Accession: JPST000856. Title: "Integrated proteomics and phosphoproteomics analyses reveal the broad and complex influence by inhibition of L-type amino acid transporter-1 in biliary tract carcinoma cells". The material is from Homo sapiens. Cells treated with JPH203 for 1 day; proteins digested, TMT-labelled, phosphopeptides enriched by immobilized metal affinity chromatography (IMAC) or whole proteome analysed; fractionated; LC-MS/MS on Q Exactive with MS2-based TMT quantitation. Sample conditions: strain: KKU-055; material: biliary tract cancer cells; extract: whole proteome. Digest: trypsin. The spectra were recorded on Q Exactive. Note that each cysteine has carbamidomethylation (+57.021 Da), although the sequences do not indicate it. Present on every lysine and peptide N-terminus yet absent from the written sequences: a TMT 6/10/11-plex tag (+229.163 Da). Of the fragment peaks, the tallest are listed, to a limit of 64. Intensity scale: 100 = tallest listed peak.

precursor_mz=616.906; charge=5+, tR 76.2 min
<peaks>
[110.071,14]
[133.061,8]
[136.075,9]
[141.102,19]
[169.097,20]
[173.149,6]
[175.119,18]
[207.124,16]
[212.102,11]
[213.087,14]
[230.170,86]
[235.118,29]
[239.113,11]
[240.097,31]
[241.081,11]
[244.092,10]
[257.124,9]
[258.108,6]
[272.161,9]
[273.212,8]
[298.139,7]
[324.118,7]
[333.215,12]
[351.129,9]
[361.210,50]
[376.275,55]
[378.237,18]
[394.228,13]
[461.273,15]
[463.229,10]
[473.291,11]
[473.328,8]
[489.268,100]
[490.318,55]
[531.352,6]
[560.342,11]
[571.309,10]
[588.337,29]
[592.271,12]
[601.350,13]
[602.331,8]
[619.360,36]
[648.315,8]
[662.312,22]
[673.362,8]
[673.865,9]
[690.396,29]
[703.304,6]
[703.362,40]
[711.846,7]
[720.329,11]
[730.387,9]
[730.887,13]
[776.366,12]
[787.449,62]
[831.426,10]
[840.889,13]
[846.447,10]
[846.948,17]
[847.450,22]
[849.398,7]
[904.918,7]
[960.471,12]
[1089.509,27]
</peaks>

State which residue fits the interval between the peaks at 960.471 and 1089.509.
The spacing comes out at 129.038. That corresponds to glutamate (E), residue mass 129.043.

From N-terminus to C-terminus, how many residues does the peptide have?
Number of residues: 22.

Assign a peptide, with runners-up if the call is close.
MQVDQEEPHVEEQQQQTPAENK
ID confidence: very high, 99%

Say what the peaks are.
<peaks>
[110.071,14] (H immonium)
[133.061,8] (?)
[136.075,9] (?)
[141.102,19] (int PA-CO)
[169.097,20] (int PA)
[173.149,6] (?)
[175.119,18] (?)
[207.124,16] (int PH-CO)
[212.102,11] (?)
[213.087,14] (?)
[230.170,86] (whole tag)
[235.118,29] (int PH)
[239.113,11] (?)
[240.097,31] (int QE-H2O)
[241.081,11] (?)
[244.092,10] (int DQ)
[257.124,9] (int QQ)
[258.108,6] (int QE)
[272.161,9] (?)
[273.212,8] (?)
[298.139,7] (int PAE)
[324.118,7] (?)
[333.215,12] (a1)
[351.129,9] (?)
[361.210,50] (b1)
[376.275,55] (y1)
[378.237,18] (?)
[394.228,13] (y5++)
[461.273,15] (a2)
[463.229,10] (int EPHV)
[473.291,11] (y2-NH3)
[473.328,8] (?)
[489.268,100] (b2)
[490.318,55] (y2)
[531.352,6] (?)
[560.342,11] (a3)
[571.309,10] (b3-NH3)
[588.337,29] (b3)
[592.271,12] (int PHVEE)
[601.350,13] (y3-H2O)
[602.331,8] (y3-NH3)
[619.360,36] (y3)
[648.315,8] (?)
[662.312,22] (b9++)
[673.362,8] (?)
[673.865,9] (?)
[690.396,29] (y4)
[703.304,6] (?)
[703.362,40] (b4)
[711.846,7] (b10++)
[720.329,11] (int PHVEEQ)
[730.387,9] (?)
[730.887,13] (?)
[776.366,12] (b11++)
[787.449,62] (y5)
[831.426,10] (b5)
[840.889,13] (b12++)
[846.447,10] (?)
[846.948,17] (?)
[847.450,22] (?)
[849.398,7] (?)
[904.918,7] (b13++)
[960.471,12] (b6)
[1089.509,27] (b7)
</peaks>

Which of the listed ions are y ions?
y1, y2, y3, y4 and y5.

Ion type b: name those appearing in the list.
b1, b2, b3, b4, b5, b6, b7, b9, b10, b11, b12 and b13.

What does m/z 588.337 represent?
What appears at m/z 588.337 is b3, namely the first 3 residues (MQV), charge 1+.

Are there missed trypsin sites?
No missed sites.